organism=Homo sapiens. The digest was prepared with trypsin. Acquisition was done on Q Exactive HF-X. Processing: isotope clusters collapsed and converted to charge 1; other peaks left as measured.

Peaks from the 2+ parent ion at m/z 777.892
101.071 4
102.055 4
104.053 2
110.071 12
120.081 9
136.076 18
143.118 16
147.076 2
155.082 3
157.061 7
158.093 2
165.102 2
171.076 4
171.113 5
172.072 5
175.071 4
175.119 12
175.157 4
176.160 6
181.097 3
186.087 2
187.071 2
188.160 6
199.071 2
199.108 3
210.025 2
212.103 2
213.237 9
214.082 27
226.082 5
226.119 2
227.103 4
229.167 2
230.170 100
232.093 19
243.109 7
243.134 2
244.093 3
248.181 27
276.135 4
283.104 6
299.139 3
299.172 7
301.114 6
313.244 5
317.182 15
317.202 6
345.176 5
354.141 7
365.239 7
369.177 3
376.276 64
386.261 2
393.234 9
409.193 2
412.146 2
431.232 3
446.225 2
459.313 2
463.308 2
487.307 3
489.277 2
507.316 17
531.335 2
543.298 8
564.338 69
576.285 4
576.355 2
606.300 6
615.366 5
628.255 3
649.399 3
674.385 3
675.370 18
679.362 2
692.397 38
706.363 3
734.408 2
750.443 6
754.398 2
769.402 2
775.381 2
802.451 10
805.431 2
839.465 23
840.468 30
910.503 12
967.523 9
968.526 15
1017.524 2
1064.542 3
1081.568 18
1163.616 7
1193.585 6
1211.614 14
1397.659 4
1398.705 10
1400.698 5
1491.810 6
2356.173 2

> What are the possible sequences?
SSGIENGAFQGMK(tmt), very high, 99%

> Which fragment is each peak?
376.28: y1, 507.32: y2, 564.34: y3, 692.40: y4, 839.47: y5, 910.50: y6, 967.52: y7, 1081.57: y8, 175.07: b2, 232.09: b3, 345.18: b4, 674.39: y4-H2O, 675.37: y4-NH3, 1064.54: y8-NH3, 1193.59: y9-NH3, 157.06: b2-H2O, 214.08: b3-H2O, 628.26: b7-NH3, 147.08: a2, 317.18: a4, 143.12: internal-GI-CO, 158.09: internal-QG-CO, 171.11: internal-GI, 172.07: internal-NG, 186.09: internal-QG, 226.08: internal-EN-H2O, 243.11: internal-NGA, 243.13: internal-IE, 244.09: internal-EN, 276.14: internal-FQ, 283.10: internal-ENG-H2O, 301.11: internal-ENG, 101.07: immonium Q, 102.06: immonium E, 104.05: immonium M, 120.08: immonium F, 230.17: intact tag